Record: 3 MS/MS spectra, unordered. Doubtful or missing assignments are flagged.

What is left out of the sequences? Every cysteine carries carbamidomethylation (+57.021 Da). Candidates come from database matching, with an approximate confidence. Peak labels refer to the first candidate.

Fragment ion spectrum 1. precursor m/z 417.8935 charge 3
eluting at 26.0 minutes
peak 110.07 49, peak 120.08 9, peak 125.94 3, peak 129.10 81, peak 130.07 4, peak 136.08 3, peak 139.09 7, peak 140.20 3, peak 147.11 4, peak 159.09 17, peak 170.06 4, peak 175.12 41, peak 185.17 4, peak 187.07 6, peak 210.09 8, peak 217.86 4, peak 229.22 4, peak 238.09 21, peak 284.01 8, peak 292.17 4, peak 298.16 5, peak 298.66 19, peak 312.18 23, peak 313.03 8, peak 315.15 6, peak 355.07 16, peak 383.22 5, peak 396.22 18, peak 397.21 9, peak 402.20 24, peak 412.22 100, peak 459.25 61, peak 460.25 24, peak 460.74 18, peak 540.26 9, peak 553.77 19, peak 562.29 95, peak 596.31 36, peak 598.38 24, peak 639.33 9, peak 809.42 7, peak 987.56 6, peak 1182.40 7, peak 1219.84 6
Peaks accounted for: 175.12 = y1 +R; 312.18 = y2 +H; 459.25 = y3 +F; 596.31 = y4 +H; 298.66 = y4++; 298.16 = b2-NH3; 110.07 = immonium H; 120.08 = immonium F; 159.09 = immonium W
Possible identities: {"KWQIVHFHR selected as M+1": 0.55, "KWQ[Deamidated]IVHFHR": 0.35}
Neutral mass: 1250.659 Da (M+1 peak)

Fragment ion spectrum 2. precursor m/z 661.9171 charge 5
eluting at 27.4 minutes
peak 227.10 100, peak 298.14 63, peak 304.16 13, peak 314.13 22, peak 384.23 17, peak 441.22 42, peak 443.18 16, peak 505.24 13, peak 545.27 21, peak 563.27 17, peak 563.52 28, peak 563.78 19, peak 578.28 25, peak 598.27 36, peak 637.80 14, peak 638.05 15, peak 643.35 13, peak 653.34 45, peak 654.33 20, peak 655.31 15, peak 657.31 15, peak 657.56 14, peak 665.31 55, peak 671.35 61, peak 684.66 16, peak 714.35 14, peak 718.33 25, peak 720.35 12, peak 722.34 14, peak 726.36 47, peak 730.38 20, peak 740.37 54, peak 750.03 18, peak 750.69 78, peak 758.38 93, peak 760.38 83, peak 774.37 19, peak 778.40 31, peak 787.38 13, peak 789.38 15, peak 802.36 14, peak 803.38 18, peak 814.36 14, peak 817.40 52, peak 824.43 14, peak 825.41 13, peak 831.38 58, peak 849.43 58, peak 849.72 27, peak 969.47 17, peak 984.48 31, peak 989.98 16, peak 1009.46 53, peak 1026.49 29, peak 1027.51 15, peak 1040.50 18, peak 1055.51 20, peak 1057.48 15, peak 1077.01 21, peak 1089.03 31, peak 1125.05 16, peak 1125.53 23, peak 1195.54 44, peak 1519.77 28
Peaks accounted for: 304.16 = y2 +ER; 441.22 = y3 +H; 578.28 = y4 +H; 665.31 = y5 +S; 778.40 = y6 +L; 849.43 = y7 +A; 1009.46 = y8 +C; 505.24 = y8++; 1195.54 = y9 +W; 598.27 = y9++; 1519.77 = y12 +PVK; 760.38 = y12++; 824.43 = y13++ +K; 1026.49 = y16++ +DEC; 684.66 = y16+++; 1077.01 = y17++ +T; 718.33 = y17+++; 1125.53 = y18++ +P; 750.69 = y18+++; 774.37 = y19+++ +A; 849.72 = y21+++ +PE; 298.14 = int(PEA); 314.13 = int(PTD); 443.18 = int(PTDE)
Possible identities: {"[Acetyl]-LREGTCPEAPTDECKPVKWCALSHHER": 0.90}
PTMs: acetylation on the N-terminus
Backbone bonds with an ion: 15 of 26
Neutral mass: 3304.549 Da
Order taken from the database: L1-C6, P7-E8, D12-C14, P16-K18, E26-R27

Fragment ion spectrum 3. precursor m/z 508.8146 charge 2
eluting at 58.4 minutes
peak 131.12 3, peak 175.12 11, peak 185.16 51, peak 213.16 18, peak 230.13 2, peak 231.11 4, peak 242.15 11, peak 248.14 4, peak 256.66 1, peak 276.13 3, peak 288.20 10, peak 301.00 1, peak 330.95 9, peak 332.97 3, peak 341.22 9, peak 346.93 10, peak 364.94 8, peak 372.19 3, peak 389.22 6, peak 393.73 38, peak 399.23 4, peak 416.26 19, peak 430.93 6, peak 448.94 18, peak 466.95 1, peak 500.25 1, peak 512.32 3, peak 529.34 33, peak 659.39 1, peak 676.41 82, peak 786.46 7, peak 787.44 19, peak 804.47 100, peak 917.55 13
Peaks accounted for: 175.12 = y1 +R; 288.20 = y2 +L; 416.26 = y3 +Q; 529.34 = y4 +L; 676.41 = y5 +F; 804.47 = y6 +Q; 917.55 = y7 +L; 213.16 = b2 +VL; 341.22 = b3 +Q; 399.23 = y3-NH3; 512.32 = y4-NH3; 256.66 = y4-NH3++; 659.39 = y5-NH3; 787.44 = y6-NH3; 185.16 = a2; 242.15 = int(LQ); 248.14 = int(QF-CO); 276.13 = int(QF); 389.22 = int(LQF)
Possible identities: {"VLQFLQLR": 0.99}
PTMs: none
Backbone bonds with an ion: 7 of 7
Neutral mass: 1015.615 Da
Order taken from the database: none

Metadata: The sample under study is from Homo sapiens. The fragmentation method was HCD.